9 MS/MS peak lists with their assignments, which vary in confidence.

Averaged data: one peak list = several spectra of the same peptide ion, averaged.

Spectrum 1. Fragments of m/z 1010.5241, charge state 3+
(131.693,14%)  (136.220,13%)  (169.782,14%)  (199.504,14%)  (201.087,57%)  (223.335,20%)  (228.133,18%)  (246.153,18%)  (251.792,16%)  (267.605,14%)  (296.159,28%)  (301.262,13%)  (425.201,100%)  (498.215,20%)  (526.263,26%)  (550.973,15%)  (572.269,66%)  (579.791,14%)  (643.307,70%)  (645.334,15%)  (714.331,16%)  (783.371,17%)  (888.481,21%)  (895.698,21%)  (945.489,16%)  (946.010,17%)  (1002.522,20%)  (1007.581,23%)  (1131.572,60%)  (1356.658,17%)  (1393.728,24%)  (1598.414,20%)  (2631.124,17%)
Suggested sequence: E[Glu->pyro-Glu]LAEFAASLVQPGETIFIENGSSNALLAR
Match confidence: 0.90
Not ruled out: n/a
Mods: cyclisation to pyroglutamate on E1
Elemental formula: C135H213N35O44
Peak assignments: 246.15 = y2 +AR | 888.48 = y9 | 1002.52 = y10 +N | 1131.57 = y11 +E | 296.16 = b3 +E[Glu->pyro-Glu]LA | 425.20 = b4 +E | 572.27 = b5 +F | 643.31 = b6 +A | 714.33 = b7 +A | 783.37 = b8-H2O | 201.09 = int. AE | 228.13 = int. VQ

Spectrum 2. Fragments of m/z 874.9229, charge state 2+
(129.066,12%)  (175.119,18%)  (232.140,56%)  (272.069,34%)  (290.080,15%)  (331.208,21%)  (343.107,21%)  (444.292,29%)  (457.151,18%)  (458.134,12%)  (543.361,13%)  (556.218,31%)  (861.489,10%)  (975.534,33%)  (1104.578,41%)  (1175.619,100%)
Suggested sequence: EC[Carbamidomethyl]ANVAENNGFVLVGR
Match confidence: 0.99
Not ruled out: n/a
Mods: carbamidomethylation on C2
Elemental formula: C73H117N23O25S
Peak assignments: 175.12 = y1 +R | 232.14 = y2 +G | 331.21 = y3 +V | 444.29 = y4 +L | 543.36 = y5 +V | 861.49 = y8 +NGF | 975.53 = y9 +N | 1104.58 = y10 +E | 1175.62 = y11 +A | 290.08 = b2 +EC[Carbamidomethyl] | 272.07 = b2-H2O | 343.11 = b3-H2O | 457.15 = b4-H2O | 458.13 = b4-NH3 | 556.22 = b5-H2O

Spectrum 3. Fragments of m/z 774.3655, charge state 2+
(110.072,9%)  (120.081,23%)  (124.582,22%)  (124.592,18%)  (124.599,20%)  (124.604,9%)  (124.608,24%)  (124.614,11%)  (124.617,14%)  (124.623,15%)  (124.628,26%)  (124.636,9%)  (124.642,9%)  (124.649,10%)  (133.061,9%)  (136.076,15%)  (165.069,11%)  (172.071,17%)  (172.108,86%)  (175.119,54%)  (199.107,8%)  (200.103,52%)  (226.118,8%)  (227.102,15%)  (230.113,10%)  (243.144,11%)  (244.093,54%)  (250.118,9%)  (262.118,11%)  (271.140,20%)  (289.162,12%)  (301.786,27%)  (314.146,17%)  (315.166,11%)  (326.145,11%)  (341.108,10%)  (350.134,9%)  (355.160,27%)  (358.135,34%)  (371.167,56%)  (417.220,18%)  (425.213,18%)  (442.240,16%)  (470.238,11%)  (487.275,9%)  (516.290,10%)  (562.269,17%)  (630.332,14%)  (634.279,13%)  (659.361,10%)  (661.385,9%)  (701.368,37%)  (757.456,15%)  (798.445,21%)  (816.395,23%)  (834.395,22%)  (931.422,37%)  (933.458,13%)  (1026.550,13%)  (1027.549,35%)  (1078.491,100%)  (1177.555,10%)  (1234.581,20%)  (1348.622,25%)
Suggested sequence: DQN[Deamidated]YPGAIAIHHPN
Match confidence: 0.80
Not ruled out: DQNYPGAIAIHHPN[Deamidated], probability 0.10
Positional isomers that this scan does not fully resolve.
Peak assignments (best match): 133.06 = y1 +N | 230.11 = y2 +P | 1026.55 = y10 | 244.09 = b2 +DQ | 931.42 = b9 | 341.11 = b3-H2O | 110.07 = imm. H | 136.08 = imm. Y

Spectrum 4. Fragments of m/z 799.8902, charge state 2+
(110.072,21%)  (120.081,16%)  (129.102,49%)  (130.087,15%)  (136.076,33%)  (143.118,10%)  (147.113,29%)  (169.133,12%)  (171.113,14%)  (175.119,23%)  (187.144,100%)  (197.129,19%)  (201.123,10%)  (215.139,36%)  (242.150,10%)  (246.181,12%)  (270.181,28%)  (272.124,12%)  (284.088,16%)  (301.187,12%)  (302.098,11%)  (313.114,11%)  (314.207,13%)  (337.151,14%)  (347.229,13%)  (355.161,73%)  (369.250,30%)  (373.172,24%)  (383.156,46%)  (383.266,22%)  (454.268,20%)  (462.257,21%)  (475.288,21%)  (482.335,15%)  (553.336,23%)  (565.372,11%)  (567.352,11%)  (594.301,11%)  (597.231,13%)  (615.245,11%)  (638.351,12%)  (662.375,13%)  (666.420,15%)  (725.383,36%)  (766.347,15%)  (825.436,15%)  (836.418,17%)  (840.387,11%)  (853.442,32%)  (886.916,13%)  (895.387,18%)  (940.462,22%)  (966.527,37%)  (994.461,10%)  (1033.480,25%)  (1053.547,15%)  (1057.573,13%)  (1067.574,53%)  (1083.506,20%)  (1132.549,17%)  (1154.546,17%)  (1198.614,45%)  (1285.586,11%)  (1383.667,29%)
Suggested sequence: EN[Deamidated]GVMTLQSYTQVK
Match confidence: 0.99
Not ruled out: n/a
Mods: deamidation on N2
Elemental formula: C68H111N17O25S
Peak assignments: 147.11 = y1 +K | 246.18 = y2 +V | 475.29 = y4 +TQ | 638.35 = y5 +Y | 725.38 = y6 +S | 853.44 = y7 +Q | 966.53 = y8 +L | 1067.57 = y9 +T | 1198.61 = y10 +M | 302.10 = b3 +EN[Deamidated]G | 129.10 = y1-H2O | 130.09 = y1-NH3 | 836.42 = y7-NH3 | 284.09 = b3-H2O | 383.16 = b4-H2O | 615.25 = b6-H2O | 272.12 = int. N[Deamidated]GV | 136.08 = imm. Y

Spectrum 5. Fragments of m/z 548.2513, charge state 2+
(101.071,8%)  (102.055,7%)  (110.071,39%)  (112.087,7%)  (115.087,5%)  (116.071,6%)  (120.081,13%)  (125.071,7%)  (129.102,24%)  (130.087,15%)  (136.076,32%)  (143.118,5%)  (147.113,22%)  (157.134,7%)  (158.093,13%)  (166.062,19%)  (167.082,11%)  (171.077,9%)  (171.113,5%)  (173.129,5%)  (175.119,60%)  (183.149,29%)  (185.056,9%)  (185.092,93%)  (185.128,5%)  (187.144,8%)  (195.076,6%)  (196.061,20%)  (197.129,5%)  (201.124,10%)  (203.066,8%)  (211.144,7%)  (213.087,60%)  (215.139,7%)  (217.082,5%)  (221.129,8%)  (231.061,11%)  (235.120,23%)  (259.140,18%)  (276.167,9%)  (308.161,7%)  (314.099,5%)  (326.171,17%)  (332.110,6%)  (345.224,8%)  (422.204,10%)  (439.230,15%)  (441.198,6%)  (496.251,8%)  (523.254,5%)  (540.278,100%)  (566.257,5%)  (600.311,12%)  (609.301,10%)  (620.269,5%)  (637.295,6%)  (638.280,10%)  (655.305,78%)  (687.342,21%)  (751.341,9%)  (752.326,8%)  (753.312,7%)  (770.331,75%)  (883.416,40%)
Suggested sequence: DPLDN[Deamidated]TYTR
Match confidence: 0.99
Not ruled out: n/a
Mods: deamidation on N5
Elemental formula: C46H70N12O19
Peak assignments: 175.12 = y1 +R | 276.17 = y2 +T | 439.23 = y3 +Y | 540.28 = y4 +T | 655.31 = y5 +N[Deamidated] | 770.33 = y6 +D | 883.42 = y7 +L | 213.09 = b2 +DP | 326.17 = b3 +L | 441.20 = b4 +D | 158.09 = y1-NH3 | 259.14 = y2-NH3 | 422.20 = y3-NH3 | 523.25 = y4-NH3 | 637.30 = y5-H2O | 638.28 = y5-NH3 | 752.33 = y6-H2O | 753.31 = y6-NH3 | 195.08 = b2-H2O | 308.16 = b3-H2O | 185.09 = a2 | 183.15 = int. PL-CO | 203.07 = int. DN[Deamidated]-CO | 211.14 = int. PL | 217.08 = int. N[Deamidated]T | 231.06 = int. DN[Deamidated] | 314.10 = int. DN[Deamidated]T-H2O | 332.11 = int. DN[Deamidated]T | 112.09 = imm. R-NH3 | 136.08 = imm. Y

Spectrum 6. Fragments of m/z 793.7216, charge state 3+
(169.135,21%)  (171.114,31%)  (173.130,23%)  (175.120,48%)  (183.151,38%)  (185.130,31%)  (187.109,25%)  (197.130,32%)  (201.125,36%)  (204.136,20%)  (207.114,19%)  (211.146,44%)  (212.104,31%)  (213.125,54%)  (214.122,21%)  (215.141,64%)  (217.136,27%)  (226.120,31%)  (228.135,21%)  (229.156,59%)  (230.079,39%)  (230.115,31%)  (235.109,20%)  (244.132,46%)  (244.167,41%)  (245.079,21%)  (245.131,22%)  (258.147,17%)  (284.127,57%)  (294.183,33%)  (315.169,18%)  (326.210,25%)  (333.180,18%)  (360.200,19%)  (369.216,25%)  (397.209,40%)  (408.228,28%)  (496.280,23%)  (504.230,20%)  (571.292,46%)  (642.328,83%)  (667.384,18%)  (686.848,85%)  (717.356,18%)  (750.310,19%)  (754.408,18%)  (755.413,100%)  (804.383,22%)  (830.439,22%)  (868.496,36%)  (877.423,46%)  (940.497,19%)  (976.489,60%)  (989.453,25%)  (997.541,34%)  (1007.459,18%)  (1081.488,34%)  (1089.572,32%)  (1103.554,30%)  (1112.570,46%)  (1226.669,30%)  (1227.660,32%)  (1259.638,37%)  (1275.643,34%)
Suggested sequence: DNDNKYKEIFDEILAYNFK
Match confidence: 0.99
Not ruled out: n/a
Mods: none
Elemental formula: C109H159N25O35
Peak assignments: 294.18 = y2 +FK | 408.23 = y3 +N | 571.29 = y4 +Y | 642.33 = y5 +A | 755.41 = y6 +L | 868.50 = y7 +I | 997.54 = y8 +E | 1112.57 = y9 +D | 1259.64 = y10 +F | 230.08 = b2 +DN | 750.31 = b6 | 504.23 = b8²⁺ +KE

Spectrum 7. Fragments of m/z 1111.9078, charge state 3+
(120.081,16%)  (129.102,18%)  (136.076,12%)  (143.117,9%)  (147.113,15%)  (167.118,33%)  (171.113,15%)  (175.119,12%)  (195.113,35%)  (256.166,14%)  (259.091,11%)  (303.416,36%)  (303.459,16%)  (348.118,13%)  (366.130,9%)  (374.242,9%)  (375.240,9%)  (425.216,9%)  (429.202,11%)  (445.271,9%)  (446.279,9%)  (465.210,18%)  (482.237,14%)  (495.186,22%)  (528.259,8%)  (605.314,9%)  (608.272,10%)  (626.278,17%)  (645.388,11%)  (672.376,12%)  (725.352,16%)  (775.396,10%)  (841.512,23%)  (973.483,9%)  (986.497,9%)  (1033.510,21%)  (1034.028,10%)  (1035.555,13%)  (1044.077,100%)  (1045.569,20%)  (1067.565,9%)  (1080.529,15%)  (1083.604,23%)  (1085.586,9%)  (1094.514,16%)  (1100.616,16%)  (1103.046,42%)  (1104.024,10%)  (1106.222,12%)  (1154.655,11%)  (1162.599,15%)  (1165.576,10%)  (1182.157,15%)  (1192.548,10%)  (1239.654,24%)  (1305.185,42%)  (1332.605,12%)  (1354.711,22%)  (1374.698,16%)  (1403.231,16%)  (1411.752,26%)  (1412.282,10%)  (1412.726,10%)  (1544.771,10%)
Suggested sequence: DYSFLVMDYLPPRPLDAHSAFILGQQIAR
Match confidence: 0.90
Not ruled out: n/a
Mods: none
Elemental formula: C154H233N39O42S
Peak assignments: 175.12 = y1 +R | 672.38 = y6 | 1411.75 = y13 | 1044.08 = y19²⁺ | 1100.62 = y20²⁺ +L | 1182.16 = y21²⁺ +Y | 1239.65 = y22²⁺ +D | 1305.19 = y23²⁺ +M | 1354.71 = y24²⁺ +V | 366.13 = b3 +DYS | 626.28 = b5 +FL | 725.35 = b6 +V | 1544.77 = b27²⁺ | 1035.56 = y19-NH3²⁺ | 348.12 = b3-H2O | 495.19 = b4-H2O | 608.27 = b5-H2O | 1106.22 = precursor-NH3³⁺ | 374.24 = int. FIL | 120.08 = imm. F | 136.08 = imm. Y

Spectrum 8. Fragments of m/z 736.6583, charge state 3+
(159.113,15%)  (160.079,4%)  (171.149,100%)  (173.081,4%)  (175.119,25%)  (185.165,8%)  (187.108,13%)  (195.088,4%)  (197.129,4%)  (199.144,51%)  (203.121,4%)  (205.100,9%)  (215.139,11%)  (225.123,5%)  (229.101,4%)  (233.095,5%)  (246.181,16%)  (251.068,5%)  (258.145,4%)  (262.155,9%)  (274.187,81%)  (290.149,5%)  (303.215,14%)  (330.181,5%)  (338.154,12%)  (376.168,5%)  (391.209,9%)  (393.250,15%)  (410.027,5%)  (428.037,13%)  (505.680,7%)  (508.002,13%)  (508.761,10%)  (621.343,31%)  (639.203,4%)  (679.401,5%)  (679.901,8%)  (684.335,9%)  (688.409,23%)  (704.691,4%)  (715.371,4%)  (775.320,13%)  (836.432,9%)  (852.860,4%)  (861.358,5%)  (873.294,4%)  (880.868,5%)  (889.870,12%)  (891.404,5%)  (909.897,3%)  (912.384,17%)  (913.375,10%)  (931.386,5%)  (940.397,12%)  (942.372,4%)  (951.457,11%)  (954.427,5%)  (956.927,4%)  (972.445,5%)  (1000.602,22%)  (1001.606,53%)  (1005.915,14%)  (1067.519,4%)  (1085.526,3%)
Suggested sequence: ELGHSETAFLLHS[Phospho]DDSDVR
Match confidence: 0.60
Not ruled out: ELGHSETAFLLHSDDS[Phospho]DVR, probability 0.30
Positional isomers that this scan does not fully resolve.
Peak assignments (best match): 175.12 = y1 +R | 274.19 = y2 +V | 873.29 = y7 | 505.68 = y8²⁺ +H | 972.45 = b9 | 1085.53 = b10 +L | 775.32 = y7-H3PO4 | 912.38 = y8-H3PO4 | 225.12 = b2-H2O | 954.43 = b9-H2O | 1067.52 = b10-H2O | 215.14 = a2 | 913.38 = y8-H3PO4 iso1

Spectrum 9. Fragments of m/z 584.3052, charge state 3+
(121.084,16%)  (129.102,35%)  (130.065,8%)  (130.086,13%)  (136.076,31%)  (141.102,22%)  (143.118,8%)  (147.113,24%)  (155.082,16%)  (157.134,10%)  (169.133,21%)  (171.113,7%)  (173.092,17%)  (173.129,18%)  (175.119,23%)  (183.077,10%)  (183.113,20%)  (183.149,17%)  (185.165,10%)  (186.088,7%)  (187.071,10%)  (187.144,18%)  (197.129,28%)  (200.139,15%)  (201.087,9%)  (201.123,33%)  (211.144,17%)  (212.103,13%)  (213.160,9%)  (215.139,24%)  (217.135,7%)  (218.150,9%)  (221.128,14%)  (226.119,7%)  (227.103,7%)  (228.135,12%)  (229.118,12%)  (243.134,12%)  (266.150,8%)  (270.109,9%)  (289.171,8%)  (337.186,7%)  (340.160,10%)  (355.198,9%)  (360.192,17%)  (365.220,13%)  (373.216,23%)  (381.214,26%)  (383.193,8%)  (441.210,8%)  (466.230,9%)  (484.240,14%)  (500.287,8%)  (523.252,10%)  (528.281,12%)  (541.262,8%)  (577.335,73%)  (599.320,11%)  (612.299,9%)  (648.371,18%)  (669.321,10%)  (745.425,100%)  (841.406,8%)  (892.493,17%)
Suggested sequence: EASLTGAGATFPAPVYAK
Match confidence: 0.90
Not ruled out: n/a
Mods: none
Elemental formula: C80H123N19O25
Peak assignments: 147.11 = y1 +K | 218.15 = y2 +A | 381.21 = y3 +Y | 577.34 = y5 +PV | 289.17 = y5²⁺ | 648.37 = y6 +A | 745.43 = y7 +P | 373.22 = y7²⁺ | 892.49 = y8 +F | 201.09 = b2 +EA | 129.10 = y1-H2O | 130.09 = y1-NH3 | 200.14 = y2-H2O | 201.12 = y2-NH3 | 183.08 = b2-H2O | 270.11 = b3-H2O | 383.19 = b4-H2O | 484.24 = b5-H2O | 541.26 = b6-H2O | 612.30 = b7-H2O | 669.32 = b8-H2O | 841.41 = b10-H2O | 173.09 = a2 | 169.13 = int. PV-CO | 186.09 = int. GAG | 187.14 = int. LT-CO | 197.13 = int. PV | 215.14 = int. LT | 266.15 = int. PAP | 360.19 = int. PVY | 365.22 = int. PAPV | 528.28 = int. PAPVY | 599.32 = int. PAPVYA | 136.08 = imm. Y

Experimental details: The sample was prepared from Escherichia coli. Fragmentation technique: HCD.